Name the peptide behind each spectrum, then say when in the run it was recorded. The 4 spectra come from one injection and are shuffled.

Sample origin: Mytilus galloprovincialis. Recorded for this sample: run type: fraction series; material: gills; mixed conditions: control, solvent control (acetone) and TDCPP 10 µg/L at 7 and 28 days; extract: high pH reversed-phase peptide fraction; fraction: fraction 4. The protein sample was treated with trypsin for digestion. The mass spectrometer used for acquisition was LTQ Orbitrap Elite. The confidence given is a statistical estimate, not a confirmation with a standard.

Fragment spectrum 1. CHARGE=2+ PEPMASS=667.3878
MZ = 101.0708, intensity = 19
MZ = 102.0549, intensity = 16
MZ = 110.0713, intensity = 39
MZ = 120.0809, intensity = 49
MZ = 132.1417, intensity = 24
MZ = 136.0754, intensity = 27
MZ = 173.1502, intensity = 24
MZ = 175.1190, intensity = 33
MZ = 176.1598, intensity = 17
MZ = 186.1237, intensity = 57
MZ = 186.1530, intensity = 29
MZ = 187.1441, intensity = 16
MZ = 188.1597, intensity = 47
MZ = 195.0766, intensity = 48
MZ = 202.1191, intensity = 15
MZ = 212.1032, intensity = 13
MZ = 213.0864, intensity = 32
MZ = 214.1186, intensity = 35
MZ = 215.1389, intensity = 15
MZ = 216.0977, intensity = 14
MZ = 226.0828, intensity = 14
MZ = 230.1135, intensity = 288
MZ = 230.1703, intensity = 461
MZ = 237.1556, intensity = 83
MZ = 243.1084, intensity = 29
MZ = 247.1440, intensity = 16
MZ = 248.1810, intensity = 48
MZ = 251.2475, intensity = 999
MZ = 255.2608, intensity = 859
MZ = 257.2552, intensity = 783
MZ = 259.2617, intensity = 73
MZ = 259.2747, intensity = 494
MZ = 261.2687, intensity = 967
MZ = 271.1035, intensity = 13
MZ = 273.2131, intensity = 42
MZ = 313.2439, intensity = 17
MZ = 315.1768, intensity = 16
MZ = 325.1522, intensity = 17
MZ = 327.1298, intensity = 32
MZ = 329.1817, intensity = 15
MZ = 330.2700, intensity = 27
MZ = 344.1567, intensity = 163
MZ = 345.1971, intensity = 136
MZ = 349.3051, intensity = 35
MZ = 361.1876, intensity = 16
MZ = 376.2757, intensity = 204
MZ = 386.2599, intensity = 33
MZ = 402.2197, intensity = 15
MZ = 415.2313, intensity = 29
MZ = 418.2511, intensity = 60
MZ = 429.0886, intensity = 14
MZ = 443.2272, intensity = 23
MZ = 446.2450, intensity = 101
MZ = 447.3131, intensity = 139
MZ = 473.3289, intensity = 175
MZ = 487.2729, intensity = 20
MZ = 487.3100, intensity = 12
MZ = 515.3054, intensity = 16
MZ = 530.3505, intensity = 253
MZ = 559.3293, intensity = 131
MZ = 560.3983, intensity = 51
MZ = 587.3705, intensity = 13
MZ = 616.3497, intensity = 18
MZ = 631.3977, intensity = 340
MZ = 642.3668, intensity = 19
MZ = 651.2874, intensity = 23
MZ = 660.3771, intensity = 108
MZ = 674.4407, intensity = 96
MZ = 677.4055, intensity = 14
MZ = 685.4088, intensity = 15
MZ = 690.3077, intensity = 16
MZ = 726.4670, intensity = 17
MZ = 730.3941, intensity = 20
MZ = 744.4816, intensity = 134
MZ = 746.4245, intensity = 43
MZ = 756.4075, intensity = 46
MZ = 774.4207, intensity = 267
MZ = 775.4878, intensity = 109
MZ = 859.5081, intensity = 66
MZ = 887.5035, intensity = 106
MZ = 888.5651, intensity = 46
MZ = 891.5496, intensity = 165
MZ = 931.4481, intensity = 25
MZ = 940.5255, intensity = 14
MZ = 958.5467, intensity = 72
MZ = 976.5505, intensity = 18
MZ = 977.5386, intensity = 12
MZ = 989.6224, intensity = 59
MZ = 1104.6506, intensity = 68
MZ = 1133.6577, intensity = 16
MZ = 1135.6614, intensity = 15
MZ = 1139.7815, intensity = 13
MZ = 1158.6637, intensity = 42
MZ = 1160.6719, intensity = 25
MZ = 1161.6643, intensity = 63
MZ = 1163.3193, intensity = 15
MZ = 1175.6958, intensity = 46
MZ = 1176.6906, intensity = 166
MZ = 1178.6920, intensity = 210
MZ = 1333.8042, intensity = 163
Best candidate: TQNVFLTGPK(+229.16) (confidence 99%)
Peak annotations:
- immonium Q, 101.07
- immonium F, 120.08
- a2, 202.12
- b2-18, 212.10
- b2-17, 213.09
- b2, 230.11
- whole tag, 230.17
- b3-17, 327.13
- b3, 344.16
- y1, 376.28
- a4, 415.23
- b4, 443.23
- y2, 473.33
- y3, 530.35
- y4, 631.40
- y5-18, 726.47
- y5, 744.48
- y6, 891.55
Eluted at 99.4 min

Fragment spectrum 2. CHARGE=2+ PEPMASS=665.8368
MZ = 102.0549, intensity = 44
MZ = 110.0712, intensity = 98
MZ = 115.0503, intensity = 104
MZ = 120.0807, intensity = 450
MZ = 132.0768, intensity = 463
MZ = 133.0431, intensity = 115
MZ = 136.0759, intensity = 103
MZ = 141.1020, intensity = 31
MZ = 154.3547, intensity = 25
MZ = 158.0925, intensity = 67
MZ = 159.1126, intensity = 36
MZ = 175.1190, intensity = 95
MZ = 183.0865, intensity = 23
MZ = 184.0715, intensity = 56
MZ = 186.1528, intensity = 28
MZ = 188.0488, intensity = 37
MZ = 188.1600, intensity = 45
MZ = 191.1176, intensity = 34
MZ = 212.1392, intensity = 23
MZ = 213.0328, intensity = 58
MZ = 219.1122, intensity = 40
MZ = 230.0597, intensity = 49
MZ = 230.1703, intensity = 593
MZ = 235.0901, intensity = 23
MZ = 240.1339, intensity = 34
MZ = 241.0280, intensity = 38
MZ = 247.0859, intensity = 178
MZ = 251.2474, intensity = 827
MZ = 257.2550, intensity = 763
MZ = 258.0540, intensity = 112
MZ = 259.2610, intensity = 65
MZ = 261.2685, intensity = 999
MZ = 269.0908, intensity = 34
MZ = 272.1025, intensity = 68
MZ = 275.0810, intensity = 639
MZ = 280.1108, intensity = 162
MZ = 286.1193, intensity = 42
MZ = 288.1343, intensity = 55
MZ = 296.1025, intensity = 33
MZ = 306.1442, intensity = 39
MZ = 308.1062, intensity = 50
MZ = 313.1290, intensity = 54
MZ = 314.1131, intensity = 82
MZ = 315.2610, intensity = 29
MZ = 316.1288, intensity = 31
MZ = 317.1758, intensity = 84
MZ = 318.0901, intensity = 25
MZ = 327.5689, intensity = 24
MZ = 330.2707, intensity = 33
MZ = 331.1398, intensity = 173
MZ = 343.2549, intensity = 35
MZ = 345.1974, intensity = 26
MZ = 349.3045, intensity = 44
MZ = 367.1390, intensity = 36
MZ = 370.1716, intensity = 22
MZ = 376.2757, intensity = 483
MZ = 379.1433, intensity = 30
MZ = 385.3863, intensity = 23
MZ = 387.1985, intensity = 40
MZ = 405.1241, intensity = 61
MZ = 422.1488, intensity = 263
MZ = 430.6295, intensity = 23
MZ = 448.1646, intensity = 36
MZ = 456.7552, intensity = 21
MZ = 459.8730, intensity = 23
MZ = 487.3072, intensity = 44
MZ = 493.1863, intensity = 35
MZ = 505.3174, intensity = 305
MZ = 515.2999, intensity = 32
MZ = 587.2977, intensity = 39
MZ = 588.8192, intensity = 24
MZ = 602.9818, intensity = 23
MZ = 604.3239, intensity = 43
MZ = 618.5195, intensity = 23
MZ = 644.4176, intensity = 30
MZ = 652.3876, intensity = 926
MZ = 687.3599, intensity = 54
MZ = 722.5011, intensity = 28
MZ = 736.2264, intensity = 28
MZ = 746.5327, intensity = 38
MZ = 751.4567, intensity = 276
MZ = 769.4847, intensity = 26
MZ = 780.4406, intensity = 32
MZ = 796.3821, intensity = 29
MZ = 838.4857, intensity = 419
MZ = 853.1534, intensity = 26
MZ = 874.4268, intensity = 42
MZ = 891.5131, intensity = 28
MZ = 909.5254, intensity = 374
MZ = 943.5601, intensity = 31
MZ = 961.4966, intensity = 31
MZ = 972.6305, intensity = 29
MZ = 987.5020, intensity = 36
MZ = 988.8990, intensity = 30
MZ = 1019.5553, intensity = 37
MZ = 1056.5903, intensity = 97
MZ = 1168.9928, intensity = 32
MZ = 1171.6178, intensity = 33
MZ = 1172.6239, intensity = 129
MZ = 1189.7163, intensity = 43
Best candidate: NC(+57.02)FASVFEK(+229.16) (confidence 99%)
Peak annotations:
- immonium E, 102.05
- immonium F, 120.08
- immonium C(cam), 133.04
- whole tag, 230.17
- a2, 247.09
- b2-17, 258.05
- b2, 275.08
- int. FAS-18, 288.13
- int. FAS, 306.14
- y1, 376.28
- int. C(+57.02)FA, 379.14
- b3-17, 405.12
- b3, 422.15
- y2-18, 487.31
- b4, 493.19
- y2, 505.32
- y3, 652.39
- y4, 751.46
- y5, 838.49
- y6-18, 891.51
- y6, 909.53
- y7, 1056.59
Eluted at 121.8 min

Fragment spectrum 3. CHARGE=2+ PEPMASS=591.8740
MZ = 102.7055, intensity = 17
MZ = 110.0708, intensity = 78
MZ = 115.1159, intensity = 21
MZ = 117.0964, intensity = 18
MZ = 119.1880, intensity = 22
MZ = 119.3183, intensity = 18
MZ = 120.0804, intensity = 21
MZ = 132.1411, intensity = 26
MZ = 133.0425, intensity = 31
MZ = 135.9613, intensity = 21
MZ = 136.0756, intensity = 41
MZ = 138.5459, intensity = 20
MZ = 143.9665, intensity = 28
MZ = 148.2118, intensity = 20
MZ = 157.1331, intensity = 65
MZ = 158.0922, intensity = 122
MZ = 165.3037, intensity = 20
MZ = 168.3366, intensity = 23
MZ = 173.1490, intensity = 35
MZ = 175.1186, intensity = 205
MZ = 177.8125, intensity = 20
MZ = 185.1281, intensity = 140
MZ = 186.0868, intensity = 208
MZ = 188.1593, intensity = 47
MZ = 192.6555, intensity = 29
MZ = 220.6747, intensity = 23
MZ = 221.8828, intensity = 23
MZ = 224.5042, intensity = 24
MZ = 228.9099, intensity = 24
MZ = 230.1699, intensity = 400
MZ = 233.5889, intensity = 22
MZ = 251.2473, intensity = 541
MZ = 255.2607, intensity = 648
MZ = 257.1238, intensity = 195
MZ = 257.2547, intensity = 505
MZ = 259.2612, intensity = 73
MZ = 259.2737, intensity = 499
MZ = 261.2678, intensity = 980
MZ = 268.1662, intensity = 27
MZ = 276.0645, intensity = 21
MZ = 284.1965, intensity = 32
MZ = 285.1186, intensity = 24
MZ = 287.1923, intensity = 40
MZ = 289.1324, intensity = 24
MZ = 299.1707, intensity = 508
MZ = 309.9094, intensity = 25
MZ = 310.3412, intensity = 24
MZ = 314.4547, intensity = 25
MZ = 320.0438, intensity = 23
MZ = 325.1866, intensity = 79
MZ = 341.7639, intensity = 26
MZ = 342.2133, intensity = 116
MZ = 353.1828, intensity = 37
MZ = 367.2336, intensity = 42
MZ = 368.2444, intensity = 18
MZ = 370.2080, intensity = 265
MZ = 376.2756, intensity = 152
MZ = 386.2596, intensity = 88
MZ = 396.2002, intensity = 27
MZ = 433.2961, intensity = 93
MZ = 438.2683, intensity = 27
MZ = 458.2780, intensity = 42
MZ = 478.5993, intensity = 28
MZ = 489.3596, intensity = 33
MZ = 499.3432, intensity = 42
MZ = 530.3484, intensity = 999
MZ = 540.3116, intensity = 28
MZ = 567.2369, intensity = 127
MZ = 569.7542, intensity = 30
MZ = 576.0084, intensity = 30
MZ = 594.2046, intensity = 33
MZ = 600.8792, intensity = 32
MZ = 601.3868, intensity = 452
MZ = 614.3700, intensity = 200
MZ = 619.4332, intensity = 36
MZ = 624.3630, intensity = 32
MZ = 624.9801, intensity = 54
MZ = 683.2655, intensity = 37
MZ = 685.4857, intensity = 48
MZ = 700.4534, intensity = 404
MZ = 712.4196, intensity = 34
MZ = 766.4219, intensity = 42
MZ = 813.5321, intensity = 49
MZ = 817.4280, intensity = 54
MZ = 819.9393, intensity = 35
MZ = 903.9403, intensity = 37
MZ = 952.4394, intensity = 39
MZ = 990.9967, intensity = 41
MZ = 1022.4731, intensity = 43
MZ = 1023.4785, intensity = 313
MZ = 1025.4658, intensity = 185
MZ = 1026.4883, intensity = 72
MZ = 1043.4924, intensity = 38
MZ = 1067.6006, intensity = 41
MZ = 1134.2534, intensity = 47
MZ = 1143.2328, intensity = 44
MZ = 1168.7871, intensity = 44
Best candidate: IANAIVAPGK(+229.16) (confidence 99%)
Peak annotations:
- a2, 157.13
- b2, 185.13
- whole tag, 230.17
- int. ANA, 257.12
- int. VAP, 268.17
- int. AIV, 284.20
- b3, 299.17
- int. VAPG, 325.19
- y5-17(2+), 342.21
- b4-17, 353.18
- b4, 370.21
- y1, 376.28
- y2, 433.30
- y3, 530.35
- y4, 601.39
- y5, 700.45
- y6, 813.53
Eluted at 77.4 min

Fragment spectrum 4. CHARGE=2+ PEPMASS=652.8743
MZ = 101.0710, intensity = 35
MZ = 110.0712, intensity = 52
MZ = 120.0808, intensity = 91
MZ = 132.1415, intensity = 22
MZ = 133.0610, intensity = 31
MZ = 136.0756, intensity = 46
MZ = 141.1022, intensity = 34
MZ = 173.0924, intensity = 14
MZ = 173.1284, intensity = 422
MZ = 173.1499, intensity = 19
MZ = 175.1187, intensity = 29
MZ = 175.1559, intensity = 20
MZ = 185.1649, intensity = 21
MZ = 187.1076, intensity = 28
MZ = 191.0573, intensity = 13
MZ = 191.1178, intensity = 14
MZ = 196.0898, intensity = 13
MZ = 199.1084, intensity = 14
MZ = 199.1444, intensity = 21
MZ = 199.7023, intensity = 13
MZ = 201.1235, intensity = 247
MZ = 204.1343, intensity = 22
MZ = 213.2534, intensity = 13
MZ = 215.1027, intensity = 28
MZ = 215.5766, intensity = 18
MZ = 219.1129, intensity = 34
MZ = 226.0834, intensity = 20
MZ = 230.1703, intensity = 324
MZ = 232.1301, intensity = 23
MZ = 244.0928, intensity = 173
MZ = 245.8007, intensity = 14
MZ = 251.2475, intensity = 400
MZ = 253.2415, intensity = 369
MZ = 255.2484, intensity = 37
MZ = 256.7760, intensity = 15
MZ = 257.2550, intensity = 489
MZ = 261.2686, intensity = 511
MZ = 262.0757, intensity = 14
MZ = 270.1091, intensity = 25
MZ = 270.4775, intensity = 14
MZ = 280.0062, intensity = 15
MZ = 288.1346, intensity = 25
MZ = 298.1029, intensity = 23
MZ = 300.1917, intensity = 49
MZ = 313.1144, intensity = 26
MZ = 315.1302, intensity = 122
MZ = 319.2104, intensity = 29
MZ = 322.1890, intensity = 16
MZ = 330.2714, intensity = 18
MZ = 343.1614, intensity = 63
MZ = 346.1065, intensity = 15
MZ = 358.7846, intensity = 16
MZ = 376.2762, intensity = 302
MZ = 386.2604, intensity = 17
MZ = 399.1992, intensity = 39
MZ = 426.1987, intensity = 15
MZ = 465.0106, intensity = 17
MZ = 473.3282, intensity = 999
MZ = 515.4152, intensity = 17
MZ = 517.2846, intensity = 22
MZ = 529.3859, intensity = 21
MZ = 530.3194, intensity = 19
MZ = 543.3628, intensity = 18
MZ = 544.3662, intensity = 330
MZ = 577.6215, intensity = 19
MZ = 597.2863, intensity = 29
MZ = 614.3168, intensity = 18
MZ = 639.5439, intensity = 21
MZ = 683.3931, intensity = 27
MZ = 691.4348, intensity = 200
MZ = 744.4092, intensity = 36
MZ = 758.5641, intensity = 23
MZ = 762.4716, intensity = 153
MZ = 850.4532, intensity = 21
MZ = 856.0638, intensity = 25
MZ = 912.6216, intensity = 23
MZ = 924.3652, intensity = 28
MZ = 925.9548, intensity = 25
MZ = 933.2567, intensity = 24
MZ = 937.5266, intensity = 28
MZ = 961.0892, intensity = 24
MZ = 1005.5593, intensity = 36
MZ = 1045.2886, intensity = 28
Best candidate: SLVDQAFAPK(+229.16) (confidence 99%)
Peak annotations:
- immonium Q, 101.07
- immonium F, 120.08
- a2, 173.13
- int. VD-28, 187.11
- int. AF-28, 191.12
- b2, 201.12
- int. VD, 215.10
- int. AF, 219.11
- whole tag, 230.17
- int. DQ, 244.09
- b3, 300.19
- int. DQA, 315.13
- int. VDQ, 343.16
- y1, 376.28
- y2, 473.33
- y3, 544.37
- b6-17, 597.29
- b6, 614.32
- y4, 691.43
- y5, 762.47
- y7, 1005.56
Eluted at 115.9 min